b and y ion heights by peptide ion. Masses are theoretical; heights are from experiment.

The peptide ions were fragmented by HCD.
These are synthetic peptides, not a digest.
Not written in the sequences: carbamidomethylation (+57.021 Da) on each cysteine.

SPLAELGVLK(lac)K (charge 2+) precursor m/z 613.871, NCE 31
[147.113,100] (y1);
[185.092,96] (b2);
[298.176,79] (b3);
[347.229,54] (y2);
[369.213,36] (b4);
[460.313,29] (y3);
[498.256,29] (b5);
[521.829,1] (y9^2+);
[559.381,11] (y4);
[570.355,33] (y10^2+);
[611.340,12] (b6);
[616.403,52] (y5);
[668.361,5] (b7);
[729.487,51] (y6);
[858.529,49] (y7);
[880.514,1] (b9);
[929.567,71] (y8);
[1042.651,41] (y9)

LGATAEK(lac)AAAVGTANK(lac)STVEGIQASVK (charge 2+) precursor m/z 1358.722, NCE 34
[147.113,40] (y1);
[171.113,58] (b2);
[343.198,100] (b4);
[414.235,61] (b5);
[814.430,46] (b8);
[885.468,98] (b9);
[956.505,54] (b10);
[1213.642,37] (b13)

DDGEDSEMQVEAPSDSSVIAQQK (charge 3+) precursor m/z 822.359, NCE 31
[147.113,18] (y1);
[231.061,15] (b2);
[275.171,6] (y2);
[288.083,14] (b3);
[294.179,6] (y5^2+);
[387.229,4] (y7^2+);
[403.230,13] (y3);
[417.125,7] (b4);
[474.267,52] (y4);
[532.152,11] (b5);
[580.301,63] (y11^2+);
[587.351,60] (y5);
[615.820,9] (y12^2+);
[619.184,4] (b6);
[686.420,14] (y6);
[729.875,2] (y14^2+);
[748.227,16] (b7);
[773.452,8] (y7);
[793.905,3] (y15^2+);
[860.484,23] (y8);
[879.267,8] (b8);
[967.462,3] (y18^2+);
[975.511,19] (y9);
[1007.326,13] (b9);
[1062.543,23] (y10);
[1089.497,5] (y20^2+);
[1106.394,17] (b10);
[1159.595,100] (y11);
[1230.632,8] (y12);
[1235.437,4] (b11);
[1306.474,5] (b12);
[1359.675,5] (y13)

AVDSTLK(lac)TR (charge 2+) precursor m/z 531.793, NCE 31
[171.113,61] (b2);
[175.119,42] (y1);
[276.167,8] (y2);
[286.140,21] (b3);
[373.172,3] (b4);
[446.740,2] (y7^2+);
[476.283,20] (y3);
[587.304,1] (b6);
[589.367,20] (y4);
[690.414,16] (y5);
[777.446,17] (y6);
[888.467,1] (b8);
[892.473,100] (y7)

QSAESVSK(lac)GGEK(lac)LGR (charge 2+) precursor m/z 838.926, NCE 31
[175.119,18] (y1);
[216.098,20] (b2);
[232.140,36] (y2);
[287.135,18] (b3);
[345.224,17] (y3);
[416.178,15] (b4);
[445.217,1] (b8^2+);
[494.775,2] (y8^2+);
[503.210,4] (b5);
[538.291,2] (y9^2+);
[545.341,15] (y4);
[602.278,1] (b6);
[666.818,1] (b12^2+);
[674.383,1] (y5);
[689.310,2] (b7);
[731.405,16] (y6);
[788.426,90] (y7);
[889.426,1] (b8);
[946.448,1] (b9);
[988.542,24] (y8);
[1075.574,100] (y9);
[1132.512,1] (b11);
[1174.643,19] (y10);
[1261.675,38] (y11);
[1390.717,11] (y12);
[1445.712,1] (b13);
[1461.754,13] (y13);
[1548.786,6] (y14)

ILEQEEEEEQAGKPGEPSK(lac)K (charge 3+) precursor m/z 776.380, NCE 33
[147.113,8] (y1);
[227.175,40] (b2);
[347.229,6] (y2);
[356.218,8] (b3);
[407.719,4] (y7^2+);
[434.261,4] (y3);
[471.766,1] (y8^2+);
[484.277,2] (b4);
[500.277,2] (y9^2+);
[531.314,52] (y4);
[535.796,6] (y10^2+);
[599.825,4] (y11^2+);
[613.319,2] (b5);
[660.356,2] (y5);
[664.346,8] (y12^2+);
[717.378,4] (y6);
[728.868,12] (y13^2+);
[793.389,11] (y14^2+);
[814.430,100] (y7);
[857.910,17] (y15^2+);
[922.431,23] (y16^2+);
[942.525,6] (y8);
[986.461,13] (y17^2+);
[999.547,26] (y9);
[1000.447,2] (b8);
[1050.982,29] (y18^2+);
[1070.584,21] (y10);
[1107.524,9] (y19^2+);
[1198.643,8] (y11);
[1327.685,6] (y12);
[1456.728,5] (y13);
[1585.770,3] (y14);
[1714.813,2] (y15);
[1843.856,1] (y16)

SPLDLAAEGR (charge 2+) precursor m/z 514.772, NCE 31
[175.119,100] (y1);
[185.092,16] (b2);
[232.140,4] (y2);
[298.176,4] (b3);
[361.183,4] (y3);
[413.203,7] (b4);
[432.220,7] (y4);
[471.256,3] (y9^2+);
[503.257,11] (y5);
[526.287,1] (b5);
[597.324,5] (b6);
[616.341,16] (y6);
[731.368,13] (y7);
[844.452,8] (y8);
[854.425,1] (b9)

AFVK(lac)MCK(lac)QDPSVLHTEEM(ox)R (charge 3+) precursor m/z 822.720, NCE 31
[175.119,47] (y1);
[219.113,100] (b2);
[318.181,23] (b3);
[322.154,12] (y2);
[341.147,5] (y5^2+);
[409.677,4] (y6^2+);
[451.197,4] (y3);
[466.219,8] (y7^2+);
[515.753,4] (y8^2+);
[518.297,29] (b4);
[559.269,13] (y9^2+);
[580.240,6] (y4);
[607.795,46] (y10^2+);
[649.338,13] (b5);
[675.315,2] (b10^2+);
[681.287,12] (y5);
[729.338,2] (y12^2+);
[818.346,30] (y6);
[829.396,16] (y13^2+);
[893.437,2] (b14^2+);
[931.430,23] (y7);
[1009.485,1] (b7);
[1030.499,10] (y8);
[1073.003,7] (b17^2+);
[1117.531,5] (y9);
[1214.583,41] (y10);
[1329.610,11] (y11);
[1457.669,3] (y12)

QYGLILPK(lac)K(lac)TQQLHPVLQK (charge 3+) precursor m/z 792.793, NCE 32
[147.113,35] (y1);
[244.166,2] (y4^2+);
[275.171,11] (y2);
[292.129,19] (b2);
[349.151,21] (b3);
[388.255,35] (y3);
[462.235,11] (b4);
[487.324,1] (y4);
[575.319,13] (b5);
[584.377,84] (y5);
[596.346,5] (y10^2+);
[688.403,10] (b6);
[707.901,10] (b11^2+);
[721.436,35] (y6);
[771.930,9] (b12^2+);
[796.462,6] (y12^2+);
[828.472,9] (b13^2+);
[834.520,12] (y7);
[844.988,100] (y13^2+);
[901.530,47] (y14^2+);
[945.528,11] (b15^2+);
[958.072,6] (y15^2+);
[962.578,4] (y8);
[985.572,1] (b8);
[1043.125,18] (y17^2+);
[1090.637,5] (y9);
[1115.633,2] (b18^2+);
[1185.688,1] (b9);
[1191.684,30] (y10);
[1391.801,19] (y11);
[1591.917,4] (y12);
[1655.937,1] (b13);
[1688.969,13] (y13)

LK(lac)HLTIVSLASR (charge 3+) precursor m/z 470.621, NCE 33
[175.119,16] (y1);
[223.640,2] (y4^2+);
[262.151,5] (y2);
[282.679,1] (b4^2+);
[314.207,4] (b2);
[333.188,28] (y3);
[446.272,21] (y4);
[451.266,26] (b3);
[533.304,100] (y5);
[564.350,9] (b4);
[632.373,33] (y6);
[665.398,22] (b5);
[745.457,7] (y7);
[778.482,10] (b6);
[846.504,1] (y8)